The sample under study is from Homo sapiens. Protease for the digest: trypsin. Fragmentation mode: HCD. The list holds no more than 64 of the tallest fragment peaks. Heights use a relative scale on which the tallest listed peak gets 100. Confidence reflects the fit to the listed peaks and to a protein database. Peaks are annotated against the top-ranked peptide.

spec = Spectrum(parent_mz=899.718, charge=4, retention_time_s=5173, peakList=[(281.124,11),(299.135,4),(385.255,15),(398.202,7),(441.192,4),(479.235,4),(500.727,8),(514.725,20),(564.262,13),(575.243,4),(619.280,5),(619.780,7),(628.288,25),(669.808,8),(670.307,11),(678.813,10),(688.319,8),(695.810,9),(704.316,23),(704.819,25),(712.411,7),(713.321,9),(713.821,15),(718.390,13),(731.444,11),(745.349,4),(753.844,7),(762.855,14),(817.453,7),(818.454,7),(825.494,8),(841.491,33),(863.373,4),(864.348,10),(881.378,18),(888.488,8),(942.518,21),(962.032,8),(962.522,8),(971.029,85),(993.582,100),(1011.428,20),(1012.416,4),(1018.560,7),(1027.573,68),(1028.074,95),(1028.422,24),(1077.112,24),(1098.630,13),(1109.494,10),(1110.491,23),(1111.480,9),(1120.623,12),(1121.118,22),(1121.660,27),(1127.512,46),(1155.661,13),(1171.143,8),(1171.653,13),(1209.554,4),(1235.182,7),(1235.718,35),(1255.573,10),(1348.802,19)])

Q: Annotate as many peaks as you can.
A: 385.255 = y3 +PLR, 712.411 = y6 +QAQ, 825.494 = y7 +L, 993.582 = y9 +PA, 1235.718 = y11 +NK, 1348.802 = y12 +L, 731.444 = y13^2 +I, 841.491 = y15^2 +GY, 942.518 = y17^2 +SN[Deamidated], 971.029 = y18^2 +G, 1027.573 = y19^2 +I, 1077.112 = y20^2 +V, 1120.623 = y21^2 +S, 1171.143 = y22^2 +T, 1235.182 = y23^2 +Q, 479.235 = b4, 881.378 = b8, 441.192 = b8^2, 514.725 = b9^2 +F, 1127.512 = b10 +V, 564.262 = b10^2, 1255.573 = b11 +Q, 628.288 = b11^2, 678.813 = b12^2 +T, 962.032 = y18-H2O^2, 962.522 = y18-NH3^2, 1018.560 = y19-H2O^2, 863.373 = b8-H2O, 864.348 = b8-NH3, 1109.494 = b10-H2O, 1110.491 = b10-NH3, 619.280 = b11-H2O^2, 619.780 = b11-NH3^2, 669.808 = b12-H2O^2, 713.321 = b13-H2O^2, 713.821 = b13-NH3^2, 762.855 = b14-H2O^2, 670.307 = b12-H2O^2 M+1, 1028.074 = y19^2 M+1, 1121.118 = y21^2 M+1, 1171.653 = y22^2 M+1

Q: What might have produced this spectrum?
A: QNHVTADDFVQTSVIGSN[Deamidated]GYILNKPALQAQPLR
Estimated confidence: almost certain, 99%

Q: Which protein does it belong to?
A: Histone-lysine N-methyltransferase EHMT1 (EHMT1, Q9H9B1), residues 106 to 138.

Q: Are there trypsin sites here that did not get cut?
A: Missed sites: 0.

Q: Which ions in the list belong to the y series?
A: y3, y6, y7, y9, y11, y12, y13, y15, y17, y18, y19, y20, y21, y22 and y23.

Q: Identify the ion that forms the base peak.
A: The annotation at m/z 993.582 is y9, which stands for the last 9 residues (PALQAQPLR), charge 1+.